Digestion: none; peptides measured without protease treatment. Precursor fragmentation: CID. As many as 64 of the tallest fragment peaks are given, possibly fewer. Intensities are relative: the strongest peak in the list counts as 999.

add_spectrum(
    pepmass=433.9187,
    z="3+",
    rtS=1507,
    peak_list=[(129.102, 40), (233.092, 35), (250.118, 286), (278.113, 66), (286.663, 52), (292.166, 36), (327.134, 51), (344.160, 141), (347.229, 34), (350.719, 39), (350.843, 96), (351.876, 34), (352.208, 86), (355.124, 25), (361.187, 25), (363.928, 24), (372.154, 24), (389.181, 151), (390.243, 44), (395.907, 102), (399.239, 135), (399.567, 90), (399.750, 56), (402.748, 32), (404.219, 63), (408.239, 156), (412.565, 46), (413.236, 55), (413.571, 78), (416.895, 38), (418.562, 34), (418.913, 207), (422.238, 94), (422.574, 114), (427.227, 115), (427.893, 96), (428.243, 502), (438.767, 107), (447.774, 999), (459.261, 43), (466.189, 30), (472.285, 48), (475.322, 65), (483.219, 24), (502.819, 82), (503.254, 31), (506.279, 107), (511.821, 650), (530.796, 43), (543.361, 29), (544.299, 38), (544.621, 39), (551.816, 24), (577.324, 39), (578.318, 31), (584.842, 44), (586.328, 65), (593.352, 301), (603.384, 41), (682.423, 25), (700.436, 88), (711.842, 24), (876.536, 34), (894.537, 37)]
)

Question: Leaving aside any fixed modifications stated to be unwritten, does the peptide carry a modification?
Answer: No, nothing to report.

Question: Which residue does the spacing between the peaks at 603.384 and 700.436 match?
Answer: Difference 97.052, in line with proline (P) (residue mass 97.053).

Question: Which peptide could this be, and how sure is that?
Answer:
#1 NYKPPPQKSLK - very high

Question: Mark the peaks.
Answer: 129.102 y1-18 | 250.118 a2 | 278.113 b2 | 292.166 internal YK | 347.229 y3 | 350.719 y6^2 | 389.181 b3-17 | 390.243 y7-18^2 | 395.907 y10^3 | 428.243 p-17^3 | 438.767 y8-18^2 | 447.774 y8^2 | 475.322 y4 | 502.819 y9-18^2 | 503.254 b4 | 511.821 y9^2 | 577.324 b10^2 | 584.842 y10-17^2 | 593.352 y10^2 | 603.384 y5 | 682.423 y6-18 | 700.436 y6 | 876.536 y8-18 | 894.537 y8